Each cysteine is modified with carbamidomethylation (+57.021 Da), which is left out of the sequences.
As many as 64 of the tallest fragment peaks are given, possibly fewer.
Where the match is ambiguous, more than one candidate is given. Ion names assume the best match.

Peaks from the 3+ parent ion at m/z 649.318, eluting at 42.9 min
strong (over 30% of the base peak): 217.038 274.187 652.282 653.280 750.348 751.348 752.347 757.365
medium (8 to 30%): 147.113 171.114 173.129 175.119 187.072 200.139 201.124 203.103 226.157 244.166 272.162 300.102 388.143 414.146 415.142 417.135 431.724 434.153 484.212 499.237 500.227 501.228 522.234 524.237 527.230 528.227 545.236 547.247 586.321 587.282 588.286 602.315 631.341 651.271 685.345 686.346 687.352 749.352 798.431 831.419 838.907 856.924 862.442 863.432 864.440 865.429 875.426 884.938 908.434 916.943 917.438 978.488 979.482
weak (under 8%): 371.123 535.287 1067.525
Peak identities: 147.113 -> y1, 244.166 -> y2, 602.315 -> y6, 749.352 -> y7, 862.442 -> y8, 431.724 -> y8(2+), 685.345 -> y12(2+), 916.943 -> y17(2+), 171.114 -> b2, 272.162 -> b3, 226.157 -> y2-H2O, 884.938 -> y17-CH4SO(2+), 908.434 -> y17-NH3(2+), 917.438 -> y17(2+) 13C
Assignment: LGTAM[+15.9949]SHEIQLM[+15.9949]AEGTPK - strong
Modifications: oxidation on M5 and oxidation on M12; Neutral mass: 1944.932 Da

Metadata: The analysed material came from Bos taurus. Experimental condition: material: hypothalamic arcuate nucleus. Digestion enzyme: trypsin. Measured on Q Exactive HF (HCD).